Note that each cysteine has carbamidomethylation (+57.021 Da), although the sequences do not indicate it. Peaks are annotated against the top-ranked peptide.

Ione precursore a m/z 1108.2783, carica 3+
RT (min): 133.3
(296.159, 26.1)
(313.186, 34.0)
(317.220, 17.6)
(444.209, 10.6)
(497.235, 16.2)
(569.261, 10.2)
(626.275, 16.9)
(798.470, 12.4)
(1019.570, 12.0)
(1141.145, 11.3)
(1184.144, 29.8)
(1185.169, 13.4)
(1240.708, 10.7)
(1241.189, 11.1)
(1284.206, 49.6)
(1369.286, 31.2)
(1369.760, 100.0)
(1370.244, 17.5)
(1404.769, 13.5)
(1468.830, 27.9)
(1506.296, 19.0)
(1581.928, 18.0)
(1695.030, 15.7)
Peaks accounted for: 317.220: y3+, 798.470: y8+, 1369.760: y14+, 1468.830: y15+, 1581.928: y16+, 1695.030: y17+, 1019.570: y20++, 1184.144: y23++, 1240.708: y24++, 1284.206: y25++, 1369.286: y27++, 1404.769: y28++, 313.186: b3+, 296.159: b3-NH3+, 497.235: b5-H2O+, 569.261: b6-NH3+, 626.275: b7-NH3+
First choice: QALSDAGLSLSEIDEVILVGGSTRIPAVVDAVK, probability 0.90
PTMs: none | Formula: C145H248N38O50 | Share of listed intensity explained: 84% | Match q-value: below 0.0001 | Measured neutral mass: 3321.813 Da

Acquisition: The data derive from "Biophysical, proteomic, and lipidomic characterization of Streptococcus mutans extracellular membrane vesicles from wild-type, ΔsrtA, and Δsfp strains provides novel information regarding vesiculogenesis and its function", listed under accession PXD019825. The specimen is from Streptococcus mutans serotype C. Recorded for this sample: material: cytoplasmic membrane; medium: Terleckyj defined medium; genotype: sfp deletion. Digestion enzyme: trypsin. Which instrument? Q Exactive HF.